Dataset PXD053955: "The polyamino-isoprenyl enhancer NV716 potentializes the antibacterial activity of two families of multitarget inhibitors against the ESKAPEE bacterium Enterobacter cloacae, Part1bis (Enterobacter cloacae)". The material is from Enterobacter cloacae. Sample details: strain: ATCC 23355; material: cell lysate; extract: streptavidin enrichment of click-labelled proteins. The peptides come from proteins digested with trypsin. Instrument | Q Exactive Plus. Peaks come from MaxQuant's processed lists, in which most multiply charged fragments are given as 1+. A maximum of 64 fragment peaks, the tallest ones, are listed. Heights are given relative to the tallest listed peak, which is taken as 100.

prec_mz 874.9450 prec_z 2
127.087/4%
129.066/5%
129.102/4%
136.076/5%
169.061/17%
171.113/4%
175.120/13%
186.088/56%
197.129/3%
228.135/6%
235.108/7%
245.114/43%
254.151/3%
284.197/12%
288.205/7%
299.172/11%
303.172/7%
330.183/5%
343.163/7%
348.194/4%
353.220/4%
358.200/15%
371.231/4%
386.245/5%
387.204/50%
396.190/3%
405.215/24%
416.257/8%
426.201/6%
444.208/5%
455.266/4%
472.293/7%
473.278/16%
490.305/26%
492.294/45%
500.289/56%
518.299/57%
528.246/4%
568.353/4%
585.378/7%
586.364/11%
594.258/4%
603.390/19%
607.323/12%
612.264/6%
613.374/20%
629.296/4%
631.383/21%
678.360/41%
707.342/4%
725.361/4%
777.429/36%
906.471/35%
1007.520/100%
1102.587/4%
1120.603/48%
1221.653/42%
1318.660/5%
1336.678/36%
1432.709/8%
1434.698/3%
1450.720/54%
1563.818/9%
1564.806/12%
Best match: GQLNDTLTEVADGFLR, very strong
Chemical formula: C75H121N21O27 | Calculated mass: 1747.8741 Da | Precursor error: +0.8 ppm | Share of listed intensity explained: 56% | Backbone bonds with an ion: 13 of 15 | Neutral mass: 1747.875 Da
Explained peaks: y1+ = 175.120 | y2+ = 288.205 | y4+ = 492.294 | y5+ = 607.323 | y6+ = 678.360 | y7+ = 777.429 | y8+ = 906.471 | y9+ = 1007.520 | y10+ = 1120.603 | y11+ = 1221.653 | y12+ = 1336.678 | y13+ = 1450.720 | y14+ = 1563.818 | b2+ = 186.088 | b3+ = 299.172 | b5+ = 528.246 | b6+ = 629.296 | y10-H2O+ = 1102.587 | y12-H2O+ = 1318.660 | y13-H2O+ = 1432.709 | b2-NH3+ = 169.061 | b4-NH3+ = 396.190 | b6-NH3+ = 612.264 | int(VA) = 171.113 | int(LN) = 228.135 | int(LND) = 343.163 | int(LNDT) = 444.208